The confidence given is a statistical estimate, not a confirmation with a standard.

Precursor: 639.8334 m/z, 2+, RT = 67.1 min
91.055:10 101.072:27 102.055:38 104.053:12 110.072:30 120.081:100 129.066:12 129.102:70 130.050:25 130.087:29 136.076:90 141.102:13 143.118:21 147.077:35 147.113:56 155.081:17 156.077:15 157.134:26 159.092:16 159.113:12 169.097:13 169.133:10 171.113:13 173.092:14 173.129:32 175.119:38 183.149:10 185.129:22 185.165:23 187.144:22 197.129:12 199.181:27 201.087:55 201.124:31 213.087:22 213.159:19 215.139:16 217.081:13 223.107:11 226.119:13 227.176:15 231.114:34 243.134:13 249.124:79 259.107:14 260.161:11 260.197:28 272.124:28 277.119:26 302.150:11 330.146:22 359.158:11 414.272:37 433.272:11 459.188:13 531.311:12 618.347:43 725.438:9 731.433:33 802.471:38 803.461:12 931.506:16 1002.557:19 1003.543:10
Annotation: y1+ +K at 147.113; y2+ +L at 260.197; y5+ +GDV at 531.311; y6+ +S at 618.347; y7+ +L at 731.433; y8+ +A at 802.471; y9+ +E at 931.506; y10+ +A at 1002.557; b2+ +EF at 277.119; y1-H2O+ at 129.102; y1-NH3+ at 130.087; b2-H2O+ at 259.107; b3-H2O+ at 330.146; b4-H2O+ at 459.188; a1+ at 102.055; a2+ at 249.124; internal-AEA at 272.124; internal-SGDV at 359.158; immonium F at 120.081
Matches:
1. EFAEALSGDVLK, 0.99
PTMs: none; Elemental formula: C57H91N13O20; Calculated monoisotopic mass: 1277.6503 Da; Precursor error: +1.5 ppm; Matched intensity: 42%; Bonds covered: 8 of 11; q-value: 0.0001; Protein: Clathrin/coatomer adaptor adaptin-like N-terminal domain-containing protein (PANT1444_LOCUS635, A0A7S0H914); Position in protein: 135-146; Organism: Phaeocystis antarctica; Residues whose order the peaks leave open: E1-F2, G8-V10

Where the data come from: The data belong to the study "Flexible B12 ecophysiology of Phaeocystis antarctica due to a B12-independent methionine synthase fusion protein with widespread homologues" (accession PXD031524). The biological source of the sample is Phaeocystis antarctica. Digest: trypsin. Acquired on Q Exactive.